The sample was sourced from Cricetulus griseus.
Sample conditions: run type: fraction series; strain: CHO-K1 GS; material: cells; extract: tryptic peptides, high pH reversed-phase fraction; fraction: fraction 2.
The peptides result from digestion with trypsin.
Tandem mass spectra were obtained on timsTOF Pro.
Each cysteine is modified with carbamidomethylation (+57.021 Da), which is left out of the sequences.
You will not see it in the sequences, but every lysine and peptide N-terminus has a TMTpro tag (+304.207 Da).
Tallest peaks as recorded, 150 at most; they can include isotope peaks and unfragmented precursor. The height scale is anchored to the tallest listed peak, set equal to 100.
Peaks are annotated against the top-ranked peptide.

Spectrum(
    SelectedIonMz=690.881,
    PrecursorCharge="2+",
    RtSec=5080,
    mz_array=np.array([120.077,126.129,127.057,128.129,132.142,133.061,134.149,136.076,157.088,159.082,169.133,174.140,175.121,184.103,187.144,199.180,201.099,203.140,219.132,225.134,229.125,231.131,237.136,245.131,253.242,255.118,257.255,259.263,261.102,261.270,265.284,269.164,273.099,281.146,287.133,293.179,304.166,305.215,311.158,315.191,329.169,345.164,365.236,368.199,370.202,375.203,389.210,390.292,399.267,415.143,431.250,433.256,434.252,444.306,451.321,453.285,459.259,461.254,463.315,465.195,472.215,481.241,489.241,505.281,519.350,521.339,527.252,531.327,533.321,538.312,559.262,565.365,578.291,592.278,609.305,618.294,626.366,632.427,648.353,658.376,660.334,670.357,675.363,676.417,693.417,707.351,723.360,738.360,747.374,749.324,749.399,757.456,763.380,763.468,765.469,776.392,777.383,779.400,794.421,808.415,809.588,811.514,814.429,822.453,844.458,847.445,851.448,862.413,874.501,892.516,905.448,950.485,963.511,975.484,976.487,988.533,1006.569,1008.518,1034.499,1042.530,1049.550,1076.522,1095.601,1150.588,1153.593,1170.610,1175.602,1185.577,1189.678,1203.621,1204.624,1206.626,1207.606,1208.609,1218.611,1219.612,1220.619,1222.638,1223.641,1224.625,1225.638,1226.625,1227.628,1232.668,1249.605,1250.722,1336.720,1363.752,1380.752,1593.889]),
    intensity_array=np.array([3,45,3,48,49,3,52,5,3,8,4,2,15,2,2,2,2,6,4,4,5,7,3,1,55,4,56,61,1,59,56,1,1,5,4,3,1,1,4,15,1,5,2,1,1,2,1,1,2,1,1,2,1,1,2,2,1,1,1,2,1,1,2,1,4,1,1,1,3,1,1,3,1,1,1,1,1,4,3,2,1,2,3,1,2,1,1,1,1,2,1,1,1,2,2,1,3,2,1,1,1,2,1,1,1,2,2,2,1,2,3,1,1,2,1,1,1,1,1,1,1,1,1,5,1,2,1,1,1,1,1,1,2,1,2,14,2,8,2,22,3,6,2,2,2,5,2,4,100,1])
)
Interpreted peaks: 175.121 y1, 304.166 y2, 375.203 y3, 489.241 y4, 618.294 y5, 749.324 y6, 862.413 y7, 975.484 y8, 519.350 b2, 632.427 b3, 763.468 b4, 892.516 b5, 1006.569 b6, 1206.626 b8, 287.133 y2-NH3, 472.215 y4-NH3, 874.501 b5-H2O, 988.533 b6-H2O, 1380.752 precursor, 305.215 tag ion, 126.129 reporter, 128.129 reporter, 132.142 reporter, 134.149 reporter, 976.487 y8 isotope
Best candidate: TLLMENAER
Estimated probability: 90%
Molecular formula: C52[13C]7H102N14[15N]2O19S
Calculated monoisotopic mass: 1379.7403 Da
Explained intensity: 37%
Bonds covered: 8 of 8
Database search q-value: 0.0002
Species: Cricetulus griseus